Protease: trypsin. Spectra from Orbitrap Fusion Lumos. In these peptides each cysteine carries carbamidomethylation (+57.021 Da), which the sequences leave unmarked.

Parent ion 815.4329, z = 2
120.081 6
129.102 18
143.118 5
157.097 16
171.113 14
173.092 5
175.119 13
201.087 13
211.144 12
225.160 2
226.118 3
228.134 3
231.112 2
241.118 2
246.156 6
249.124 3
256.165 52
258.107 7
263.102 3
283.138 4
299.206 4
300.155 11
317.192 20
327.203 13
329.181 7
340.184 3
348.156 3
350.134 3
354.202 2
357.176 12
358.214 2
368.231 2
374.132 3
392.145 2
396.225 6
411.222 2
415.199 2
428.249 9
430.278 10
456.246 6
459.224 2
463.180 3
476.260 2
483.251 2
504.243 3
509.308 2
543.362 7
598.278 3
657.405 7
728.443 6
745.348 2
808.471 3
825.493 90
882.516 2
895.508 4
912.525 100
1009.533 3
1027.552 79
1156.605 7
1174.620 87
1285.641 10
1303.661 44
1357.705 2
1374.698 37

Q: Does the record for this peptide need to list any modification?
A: No reportable modification.

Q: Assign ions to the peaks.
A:
912.525: y9
825.493: y8
1174.620: y11
1027.552: y10
256.165: b3
1303.661: y12
1374.698: y13
317.192: y3
129.102: a2
157.097: b2
171.113: int. VA
201.087: int. AE
327.203: b4
175.119: y1
300.155: int. VAE
430.278: y4
1285.641: y12-18
428.249: a5
1156.605: y11-18
657.405: y6
543.362: y5
728.443: y7
246.156: y2
456.246: b5
396.225: int. PANL
120.081: Imm-F
173.092: int. AE-28
143.118: int. VA-28
299.206: a4
283.138: int. PAN
228.134: int. NL
808.471: y8-17
263.102: int. FD
374.132: int. EFD-18
348.156: int. AEF
1009.533: y10-18
463.180: int. AEFD
350.134: int. FDS
509.308: int. PANLI
392.145: int. EFD

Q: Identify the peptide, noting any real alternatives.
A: GVVAEFDSPANLIAAR
How sure: almost certain, 99%

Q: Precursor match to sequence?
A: Against the calculated m/z of 815.4334, the error is -0.6 ppm.

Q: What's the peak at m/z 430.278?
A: The signal at m/z 430.278 corresponds to y4, namely the last 4 residues (IAAR), charge 1+.